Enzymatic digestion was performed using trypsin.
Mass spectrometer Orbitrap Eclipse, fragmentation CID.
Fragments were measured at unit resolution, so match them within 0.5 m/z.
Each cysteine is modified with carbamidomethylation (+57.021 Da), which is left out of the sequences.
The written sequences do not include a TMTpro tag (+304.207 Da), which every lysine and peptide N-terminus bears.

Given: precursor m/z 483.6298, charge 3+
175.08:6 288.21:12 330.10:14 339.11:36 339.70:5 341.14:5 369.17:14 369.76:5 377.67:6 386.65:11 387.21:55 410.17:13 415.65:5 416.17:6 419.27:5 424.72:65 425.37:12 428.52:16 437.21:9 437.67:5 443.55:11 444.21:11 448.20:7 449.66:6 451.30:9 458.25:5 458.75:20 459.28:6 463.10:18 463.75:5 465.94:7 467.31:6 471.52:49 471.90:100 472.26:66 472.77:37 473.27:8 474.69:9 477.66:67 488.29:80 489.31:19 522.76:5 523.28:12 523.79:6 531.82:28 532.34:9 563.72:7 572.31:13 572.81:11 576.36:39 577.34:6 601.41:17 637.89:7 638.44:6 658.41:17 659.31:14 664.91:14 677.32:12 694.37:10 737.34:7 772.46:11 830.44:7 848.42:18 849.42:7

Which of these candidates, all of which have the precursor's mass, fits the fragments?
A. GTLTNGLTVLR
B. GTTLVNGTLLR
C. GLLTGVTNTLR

A

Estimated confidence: almost certain, 99%
Fragment annotation: 175.08 y1, 288.21 y2, 377.67 y7-18(2+), 386.65 y7(2+), 387.21 y3, 424.72 b6(2+), 437.21 y8(2+), 472.26 b7-18(2+), 477.66 parent-18(3+), 488.29 y4, 489.31 y4+i, 522.76 b8-18(2+), 531.82 b8(2+), 572.31 b9-18(2+), 576.36 b3, 577.34 b3+i, 601.41 y5, 637.89 b10(2+), 658.41 y6, 677.32 b4, 772.46 y7, 830.44 b6-18, 848.42 b6, 849.42 b6+i